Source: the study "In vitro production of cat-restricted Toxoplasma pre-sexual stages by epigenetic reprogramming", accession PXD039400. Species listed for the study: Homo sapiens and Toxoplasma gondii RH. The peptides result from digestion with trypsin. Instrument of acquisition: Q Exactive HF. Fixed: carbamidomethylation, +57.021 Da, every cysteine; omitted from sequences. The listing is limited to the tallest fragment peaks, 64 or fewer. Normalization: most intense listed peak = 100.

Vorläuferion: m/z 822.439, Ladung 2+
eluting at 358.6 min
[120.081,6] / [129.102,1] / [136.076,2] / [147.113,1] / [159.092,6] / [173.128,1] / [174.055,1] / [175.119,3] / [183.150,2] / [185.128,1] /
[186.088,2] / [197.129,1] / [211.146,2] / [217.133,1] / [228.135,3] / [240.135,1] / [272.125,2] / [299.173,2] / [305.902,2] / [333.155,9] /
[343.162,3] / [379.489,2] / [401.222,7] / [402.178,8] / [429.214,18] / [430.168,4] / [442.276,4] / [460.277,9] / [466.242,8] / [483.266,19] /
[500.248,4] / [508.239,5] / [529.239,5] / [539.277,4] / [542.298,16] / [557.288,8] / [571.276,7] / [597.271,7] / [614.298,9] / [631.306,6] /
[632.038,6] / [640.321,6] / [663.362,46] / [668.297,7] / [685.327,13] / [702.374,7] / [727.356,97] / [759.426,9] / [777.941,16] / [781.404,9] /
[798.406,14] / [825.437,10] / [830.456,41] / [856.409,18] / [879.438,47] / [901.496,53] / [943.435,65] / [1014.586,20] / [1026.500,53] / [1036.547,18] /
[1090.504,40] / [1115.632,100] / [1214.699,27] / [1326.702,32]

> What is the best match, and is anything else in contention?
1) GDAWVTLAAEAVEALK: firm

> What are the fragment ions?
y1-H2O 129.102, y1 147.113, W immonium 159.092, internal AAE 272.125, internal AAEA 343.162, a4 402.178, b4 430.168, y4 460.277, b5 529.239, y7 759.426, y8 830.456, y9 901.496, y10 1014.586, y11 1115.632, y12 1214.699

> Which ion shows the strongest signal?
The annotation at m/z 1115.632 is y11, which stands for the last 11 residues (TLAAEAVEALK), charge 1+.

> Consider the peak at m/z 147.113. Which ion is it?
The ion at m/z 147.113 is y1, corresponding to the last residue (K), charge 1+.

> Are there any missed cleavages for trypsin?
No missed cleavages.

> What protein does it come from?
Uncharacterized protein (BN1205_067710, V4ZBH1, Toxoplasma gondii), residues 1189 to 1204.